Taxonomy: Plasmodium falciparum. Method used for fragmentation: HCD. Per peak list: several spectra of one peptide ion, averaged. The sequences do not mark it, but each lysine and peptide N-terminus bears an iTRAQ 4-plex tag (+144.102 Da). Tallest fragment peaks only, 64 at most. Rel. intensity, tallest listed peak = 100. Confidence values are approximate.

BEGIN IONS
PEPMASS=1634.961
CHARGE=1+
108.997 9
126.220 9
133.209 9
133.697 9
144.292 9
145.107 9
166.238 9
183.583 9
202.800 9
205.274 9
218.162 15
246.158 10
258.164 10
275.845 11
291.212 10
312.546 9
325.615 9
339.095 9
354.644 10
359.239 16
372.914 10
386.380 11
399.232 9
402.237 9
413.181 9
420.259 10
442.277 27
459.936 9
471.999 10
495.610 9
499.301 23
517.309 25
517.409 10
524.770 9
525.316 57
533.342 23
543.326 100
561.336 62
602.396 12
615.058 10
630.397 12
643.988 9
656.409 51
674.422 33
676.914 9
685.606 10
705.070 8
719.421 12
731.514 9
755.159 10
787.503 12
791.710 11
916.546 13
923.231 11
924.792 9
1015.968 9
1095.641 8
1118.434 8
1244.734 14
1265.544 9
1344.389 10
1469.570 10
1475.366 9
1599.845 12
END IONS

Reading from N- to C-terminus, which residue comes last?
That is lysine (K).

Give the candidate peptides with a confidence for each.
TITTILEWLEK
Certainty: 0.99

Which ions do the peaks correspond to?
291.21 is y_1 | 420.26 is y_2 | 533.34 is y_3 | 719.42 is y_4 | 246.16 is b_1 | 359.24 is b_2 | 561.34 is b_4 | 674.42 is b_5 | 787.50 is b_6 | 916.55 is b_7 | 656.41 is b_5-H2O | 218.16 is a_1 | 145.11 is tag ion